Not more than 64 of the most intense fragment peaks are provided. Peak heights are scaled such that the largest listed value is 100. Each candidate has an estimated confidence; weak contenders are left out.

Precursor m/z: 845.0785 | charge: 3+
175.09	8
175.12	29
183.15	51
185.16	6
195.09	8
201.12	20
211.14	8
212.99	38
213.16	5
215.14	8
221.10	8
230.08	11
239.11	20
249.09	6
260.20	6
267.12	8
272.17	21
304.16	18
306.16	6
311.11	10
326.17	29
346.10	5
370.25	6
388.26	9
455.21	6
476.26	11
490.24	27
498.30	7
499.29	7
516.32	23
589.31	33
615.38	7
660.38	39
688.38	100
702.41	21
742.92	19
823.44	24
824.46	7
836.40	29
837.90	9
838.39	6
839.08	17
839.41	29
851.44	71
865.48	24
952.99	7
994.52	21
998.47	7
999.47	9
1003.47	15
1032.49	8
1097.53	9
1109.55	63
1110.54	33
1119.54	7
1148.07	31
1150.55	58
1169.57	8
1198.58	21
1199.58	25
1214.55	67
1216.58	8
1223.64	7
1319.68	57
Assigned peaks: 260.20 [y2 +LK], 388.26 [y3 +Q], 516.32 [y4 +Q], 615.38 [y5 +V], 702.41 [y6 +S], 865.48 [y7 +Y], 994.52 [y8 +E], 1109.55 [y9 +D], 1319.68 [y11 +PI], 490.24 [b4], 589.31 [b5 +V], 688.38 [b6 +V], 851.44 [b7 +Y], 998.47 [b8 +M[Oxidation]], 1214.55 [b10 +TD], 370.25 [y3-H2O], 1150.55 [b10-CH4SO], 660.38 [a6], 823.44 [a7], 839.08 [precursor-H2O+++], 839.41 [precursor-NH3+++], 183.15 [PI-CO internal], 211.14 [PI internal], 249.09 [M[Oxidation]T internal], 311.11 [YM[Oxidation] internal], 326.17 [DPI internal], 455.21 [PIDE internal]
Best candidate: RGFEVVYM[Oxidation]TDPIDEYSVQQLK 0.99
Modified residues: oxidation on M8
Theoretical neutral mass: 2532.2206 Da
Precursor error: -2.7 ppm
Share of listed intensity explained: 62%
Cleavages seen: 14 of 20
Source protein: Histidine kinase/HSP90-like ATPase domain-containing protein (DPMN_094843, A0A9D4L5F0)
Residues: 504-524
Species: Dreissena polymorpha
Neutral mass: 2532.214 Da

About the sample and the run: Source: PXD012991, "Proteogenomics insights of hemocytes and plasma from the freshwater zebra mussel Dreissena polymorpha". Species: Dreissena polymorpha. Peptides were generated by digestion with trypsin. For these measurements the instrument was Q Exactive.